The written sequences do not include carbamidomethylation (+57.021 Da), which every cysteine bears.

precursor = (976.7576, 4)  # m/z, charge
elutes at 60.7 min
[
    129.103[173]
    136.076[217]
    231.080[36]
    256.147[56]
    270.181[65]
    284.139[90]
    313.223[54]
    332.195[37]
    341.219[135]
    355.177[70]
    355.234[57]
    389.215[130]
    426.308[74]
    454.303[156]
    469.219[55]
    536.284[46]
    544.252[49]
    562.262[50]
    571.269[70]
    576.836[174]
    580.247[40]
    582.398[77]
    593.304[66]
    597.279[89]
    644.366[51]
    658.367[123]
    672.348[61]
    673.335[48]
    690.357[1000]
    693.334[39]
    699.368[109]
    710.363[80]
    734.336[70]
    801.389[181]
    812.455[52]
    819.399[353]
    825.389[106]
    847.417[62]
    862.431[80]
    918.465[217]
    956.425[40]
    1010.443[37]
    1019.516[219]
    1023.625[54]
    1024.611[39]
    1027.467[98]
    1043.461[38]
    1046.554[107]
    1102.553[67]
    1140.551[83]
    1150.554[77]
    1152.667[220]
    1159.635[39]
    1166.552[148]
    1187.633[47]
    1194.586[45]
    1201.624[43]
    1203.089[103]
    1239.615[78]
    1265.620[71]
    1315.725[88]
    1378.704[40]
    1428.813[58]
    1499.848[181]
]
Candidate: VGLAIKPGTSVEYLAPWANQIDMALVM[+15.9949]TVEPGFGGQK
Estimated probability: 0.98
Next best: none
PTMs: oxidation on M27 | Molecular formula: C177H279N43O52S2 | Mass error: +1.6 ppm | Protein's organism: Homo sapiens | Order taken from the database: V1-L3, P7-V11, P16-A24, G35-K37
Explained peaks:
y7: 690.357
y8: 819.399
b12: 1152.667
y10: 1019.516
Imm-Y: 136.076
y9: 918.465
y8-H2O: 801.389
b15: 1499.848
b12++: 576.836
a2: 129.103
b5: 454.303
y11: 1166.552
b4: 341.219
y4: 389.215
b13++: 658.367
y22++: 1203.089
int. PW: 284.139
int. PWANQ: 597.279
b13: 1315.725
int. PWANQI: 710.363
b6: 582.398
a5: 426.308
y12: 1265.620
int. PGTSVE: 571.269
int. APW: 355.177
y11-CH4SO: 1102.553
y6: 593.304
b3: 270.181
b14: 1428.813
int. GLAI: 355.234
int. PWAN: 469.219
a4: 313.223
b11: 1023.625
int. PGFGGQ: 544.252
y7-NH3: 673.335
y5: 536.284
y12-CH4SO: 1201.624
y13: 1378.704
y3: 332.195

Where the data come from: Origin (species): Homo sapiens. Proteins were cut into peptides with trypsin. The peptide ions were fragmented by HCD.